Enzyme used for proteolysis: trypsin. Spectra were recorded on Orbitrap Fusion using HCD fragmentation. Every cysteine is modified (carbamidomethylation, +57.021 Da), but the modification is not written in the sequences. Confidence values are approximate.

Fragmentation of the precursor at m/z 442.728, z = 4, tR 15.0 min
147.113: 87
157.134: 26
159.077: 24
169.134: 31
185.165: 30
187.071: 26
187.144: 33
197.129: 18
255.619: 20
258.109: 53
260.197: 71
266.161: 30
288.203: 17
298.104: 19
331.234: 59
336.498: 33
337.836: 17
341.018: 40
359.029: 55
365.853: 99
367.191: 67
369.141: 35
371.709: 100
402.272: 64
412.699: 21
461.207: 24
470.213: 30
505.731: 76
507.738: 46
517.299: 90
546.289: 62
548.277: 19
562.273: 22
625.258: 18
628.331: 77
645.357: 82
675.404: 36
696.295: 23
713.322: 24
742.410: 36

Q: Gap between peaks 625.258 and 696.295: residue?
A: Difference 71.037, in line with alanine (A) (residue mass 71.037).

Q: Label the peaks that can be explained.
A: 147.113 (y1 +K); 260.197 (y2 +I); 331.234 (y3 +A); 402.272 (y4 +A); 517.299 (y5 +D); 645.357 (y6 +Q); 266.161 (b2 +HK); 255.619 (b4++ +ED); 625.258 (b5 +D); 696.295 (b6 +A); 412.699 (b7++ +K); 470.213 (b8++ +D); 505.731 (b9++ +A); 562.273 (b10++ +I); 628.331 (y6-NH3); 461.207 (b8-H2O++); 159.077 (internal DA-CO); 187.071 (internal DA); 258.109 (internal DAA)

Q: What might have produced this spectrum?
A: HKEDDAKDAIQDAAIK (prob. 99%)

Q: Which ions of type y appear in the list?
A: y1, y2, y3, y4, y5 and y6.

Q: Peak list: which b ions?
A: b2, b4, b5, b6, b7, b8, b9 and b10.

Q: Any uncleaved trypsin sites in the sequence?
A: 2, C-terminal to K2 and K7.

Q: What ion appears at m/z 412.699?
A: The peak at m/z 412.699 is the ion b7++, which here means the first 7 residues (HKEDDAK), charge 2+.